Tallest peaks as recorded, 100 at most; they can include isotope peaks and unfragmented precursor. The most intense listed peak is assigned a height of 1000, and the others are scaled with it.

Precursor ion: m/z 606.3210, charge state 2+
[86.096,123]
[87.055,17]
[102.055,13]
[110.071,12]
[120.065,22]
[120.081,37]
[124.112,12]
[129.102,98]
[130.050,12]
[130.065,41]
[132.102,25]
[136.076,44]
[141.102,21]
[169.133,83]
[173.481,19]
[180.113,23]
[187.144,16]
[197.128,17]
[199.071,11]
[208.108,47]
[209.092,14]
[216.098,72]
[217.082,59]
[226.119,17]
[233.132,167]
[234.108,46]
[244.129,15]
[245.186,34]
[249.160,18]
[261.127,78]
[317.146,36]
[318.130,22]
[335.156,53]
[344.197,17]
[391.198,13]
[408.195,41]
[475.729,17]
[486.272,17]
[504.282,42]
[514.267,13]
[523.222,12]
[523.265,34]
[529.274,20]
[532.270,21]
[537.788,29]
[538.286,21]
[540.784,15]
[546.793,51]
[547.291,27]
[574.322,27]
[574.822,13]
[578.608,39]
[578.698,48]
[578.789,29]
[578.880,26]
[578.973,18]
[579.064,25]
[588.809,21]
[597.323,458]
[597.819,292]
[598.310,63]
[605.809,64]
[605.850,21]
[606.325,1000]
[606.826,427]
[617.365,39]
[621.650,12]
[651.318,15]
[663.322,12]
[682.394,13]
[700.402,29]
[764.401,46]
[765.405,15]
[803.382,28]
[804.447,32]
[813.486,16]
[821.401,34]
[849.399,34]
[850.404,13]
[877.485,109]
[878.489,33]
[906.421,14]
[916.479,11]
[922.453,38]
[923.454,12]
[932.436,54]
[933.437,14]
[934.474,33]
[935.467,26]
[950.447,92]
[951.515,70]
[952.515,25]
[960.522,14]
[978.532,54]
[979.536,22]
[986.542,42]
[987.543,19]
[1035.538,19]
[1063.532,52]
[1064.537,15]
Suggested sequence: M(ox)LFDKLITNT
Est. probability: 99%
Elemental formula: C54H90N12O17S
Calculated monoisotopic mass: 1210.6268 Da
Error: +0.6 ppm
Backbone bonds with an ion: 8 of 9
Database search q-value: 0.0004
Source protein: ATPase family AAA domain-containing protein 2 (ATAD2, Q6PL18)
Precursor neutral mass: 1210.627 Da
Stretches of unproven order: M1-L2
Fragment ions: {"86.096": "immonium L/I", "87.055": "immonium N", "102.055": "y1-H2O+", "120.065": "y1+", "120.081": "immonium F", "197.128": "b2-CH4SO+", "216.098": "y2-H2O+", "217.082": "y2-NH3+", "233.132": "a2+", "234.108": "y2+", "244.129": "internal-DK", "261.127": "b2+", "317.146": "y3-H2O+", "318.130": "y3-NH3+", "335.156": "y3+", "344.197": "b3-CH4SO+", "391.198": "internal-FDK", "408.195": "b3+", "504.282": "internal-LFDK", "523.222": "b4+", "537.788": "b9-H2O++", "538.286": "b9-H2O++ M+1", "546.793": "b9++", "547.291": "b9++ M+1", "574.322": "precursor-CH4SO++", "574.822": "precursor-CH4SO++ M+1", "606.325": "precursor++", "606.826": "precursor++ M+1", "651.318": "b5+", "700.402": "b6-CH4SO+", "764.401": "b6+", "765.405": "b6+ M+1", "804.447": "y7+", "813.486": "b7-CH4SO+", "877.485": "b7+", "878.489": "b7+ M+1", "951.515": "y8+", "952.515": "y8+ M+1", "960.522": "b8-H2O+", "978.532": "b8+", "979.536": "b8+ M+1"}

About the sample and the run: The sample material stems from Homo sapiens. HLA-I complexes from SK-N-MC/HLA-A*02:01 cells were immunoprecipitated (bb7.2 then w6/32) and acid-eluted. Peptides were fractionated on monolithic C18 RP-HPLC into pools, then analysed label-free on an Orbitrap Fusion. Experimental condition: run type: fraction series; strain: SK-N-MC expressing HLA-A*02:01; material: cells; health: Ewing sarcoma; treatment: interferon gamma; dose: 100 IU/mL; time: 24 h; extract: HLA class I peptides (bb7.2 immunoprecipitation); fraction: 8. No protease was used to prepare these peptides. The fragmentation method was HCD, and the measurements were made on Orbitrap Fusion.